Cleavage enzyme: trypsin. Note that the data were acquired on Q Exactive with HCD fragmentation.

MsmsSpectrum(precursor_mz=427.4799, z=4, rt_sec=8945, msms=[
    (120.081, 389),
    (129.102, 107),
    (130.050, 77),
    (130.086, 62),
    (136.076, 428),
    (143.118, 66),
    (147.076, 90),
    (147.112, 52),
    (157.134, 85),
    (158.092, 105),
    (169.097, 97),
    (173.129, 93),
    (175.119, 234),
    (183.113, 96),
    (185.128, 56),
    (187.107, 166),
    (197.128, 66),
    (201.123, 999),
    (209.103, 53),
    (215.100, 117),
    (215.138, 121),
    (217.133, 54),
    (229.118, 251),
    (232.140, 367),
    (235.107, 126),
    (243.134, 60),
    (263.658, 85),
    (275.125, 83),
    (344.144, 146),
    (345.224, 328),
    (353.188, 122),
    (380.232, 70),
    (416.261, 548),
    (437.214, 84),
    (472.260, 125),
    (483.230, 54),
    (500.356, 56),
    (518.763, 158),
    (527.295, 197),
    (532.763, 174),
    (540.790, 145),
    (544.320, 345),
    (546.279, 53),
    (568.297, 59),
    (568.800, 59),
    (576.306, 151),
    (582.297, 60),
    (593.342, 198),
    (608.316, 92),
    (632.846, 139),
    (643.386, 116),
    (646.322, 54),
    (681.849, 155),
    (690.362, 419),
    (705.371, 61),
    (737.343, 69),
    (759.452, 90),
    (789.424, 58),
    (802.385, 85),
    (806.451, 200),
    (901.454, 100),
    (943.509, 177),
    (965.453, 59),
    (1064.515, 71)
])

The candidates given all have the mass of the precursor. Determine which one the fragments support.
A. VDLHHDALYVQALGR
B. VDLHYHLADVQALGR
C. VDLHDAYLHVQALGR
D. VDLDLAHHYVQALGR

D, that is, VDLDLAHHYVQALGR. b and y ions matched to peaks: 15 for A, 13 for B, 13 for C and 20 for D.

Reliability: almost certain, 99%
Annotation:
- Y immonium, 136.076
- LA-CO internal, 157.134
- y1-NH3+, 158.092
- y1+, 175.119
- LA internal, 185.128
- a2+, 187.107
- DL-CO internal, 201.123
- AH internal, 209.103
- b2+, 215.100
- DL internal, 229.118
- y2+, 232.140
- HH internal, 275.125
- DLD internal, 344.144
- y3+, 345.224
- y4+, 416.261
- DLAH internal, 437.214
- y8++, 472.260
- y5-NH3+, 527.295
- b9++, 532.763
- y9++, 540.790
- y5+, 544.320
- y10++, 576.306
- b10++, 582.297
- y11++, 632.846
- y6+, 643.386
- b11++, 646.322
- b12++, 681.849
- y12++, 690.362
- y7-NH3+, 789.424
- y7+, 806.451
- b8+, 901.454
- y8+, 943.509
- b9+, 1064.515